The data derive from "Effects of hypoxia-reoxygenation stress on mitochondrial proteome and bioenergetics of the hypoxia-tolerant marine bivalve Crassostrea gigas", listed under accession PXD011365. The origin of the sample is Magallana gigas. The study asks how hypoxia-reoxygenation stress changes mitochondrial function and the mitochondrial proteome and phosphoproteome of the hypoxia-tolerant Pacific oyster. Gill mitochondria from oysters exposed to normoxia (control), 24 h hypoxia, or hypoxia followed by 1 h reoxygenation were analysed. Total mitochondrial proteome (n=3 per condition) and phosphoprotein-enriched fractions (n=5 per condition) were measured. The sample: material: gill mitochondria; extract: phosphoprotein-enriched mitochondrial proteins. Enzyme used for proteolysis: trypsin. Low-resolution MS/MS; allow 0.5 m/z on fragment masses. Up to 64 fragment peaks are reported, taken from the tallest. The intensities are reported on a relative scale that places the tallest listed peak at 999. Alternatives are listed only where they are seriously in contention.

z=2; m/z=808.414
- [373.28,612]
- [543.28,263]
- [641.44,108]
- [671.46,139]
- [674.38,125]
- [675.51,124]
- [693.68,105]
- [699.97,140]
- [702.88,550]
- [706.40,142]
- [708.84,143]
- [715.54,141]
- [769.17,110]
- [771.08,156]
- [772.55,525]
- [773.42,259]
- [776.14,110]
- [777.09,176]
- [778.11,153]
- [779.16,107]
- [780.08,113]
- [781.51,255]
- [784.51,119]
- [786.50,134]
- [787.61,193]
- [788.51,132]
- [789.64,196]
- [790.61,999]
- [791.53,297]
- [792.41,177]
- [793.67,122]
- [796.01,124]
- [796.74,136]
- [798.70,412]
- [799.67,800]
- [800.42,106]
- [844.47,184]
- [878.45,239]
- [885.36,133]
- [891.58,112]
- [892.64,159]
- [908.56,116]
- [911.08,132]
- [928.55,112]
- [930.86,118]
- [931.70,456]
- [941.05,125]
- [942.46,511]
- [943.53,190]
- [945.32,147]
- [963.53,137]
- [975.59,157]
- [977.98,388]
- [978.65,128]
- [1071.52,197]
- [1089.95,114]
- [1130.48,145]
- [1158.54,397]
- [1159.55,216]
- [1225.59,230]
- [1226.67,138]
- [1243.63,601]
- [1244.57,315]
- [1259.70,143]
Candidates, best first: {"APTSTSEGLTQGLPEK": "secure, 99%"}
Theoretical neutral mass: 1614.8101 Da
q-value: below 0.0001
Protein: ELMO domain-containing protein 3 (CGI_10016682, K1QQE3)
Species: Magallana gigas
Order taken from the database: A1-S4, P14-K16
Assignments:
- [373.28,612] (y3)
- [543.28,263] (y5)
- [641.44,108] (none)
- [671.46,139] (y6)
- [674.38,125] (b7)
- [675.51,124] (none)
- [693.68,105] (none)
- [699.97,140] (none)
- [702.88,550] (none)
- [706.40,142] (none)
- [708.84,143] (none)
- [715.54,141] (none)
- [769.17,110] (none)
- [771.08,156] (none)
- [772.55,525] (y7)
- [773.42,259] (y7 isotope)
- [776.14,110] (none)
- [777.09,176] (none)
- [778.11,153] (none)
- [779.16,107] (none)
- [780.08,113] (none)
- [781.51,255] (none)
- [784.51,119] (none)
- [786.50,134] (none)
- [787.61,193] (none)
- [788.51,132] (none)
- [789.64,196] (none)
- [790.61,999] (none)
- [791.53,297] (none)
- [792.41,177] (none)
- [793.67,122] (none)
- [796.01,124] (none)
- [796.74,136] (none)
- [798.70,412] (none)
- [799.67,800] (p-H2O^2)
- [800.42,106] (none)
- [844.47,184] (b9)
- [878.45,239] (none)
- [885.36,133] (y8)
- [891.58,112] (none)
- [892.64,159] (none)
- [908.56,116] (none)
- [911.08,132] (none)
- [928.55,112] (none)
- [930.86,118] (none)
- [931.70,456] (none)
- [941.05,125] (none)
- [942.46,511] (y9)
- [943.53,190] (y9 isotope)
- [945.32,147] (b10)
- [963.53,137] (none)
- [975.59,157] (none)
- [977.98,388] (none)
- [978.65,128] (none)
- [1071.52,197] (y10)
- [1089.95,114] (none)
- [1130.48,145] (b12)
- [1158.54,397] (y11)
- [1159.55,216] (y11 isotope)
- [1225.59,230] (b13-H2O)
- [1226.67,138] (b13-H2O isotope)
- [1243.63,601] (b13)
- [1244.57,315] (b13 isotope)
- [1259.70,143] (y12)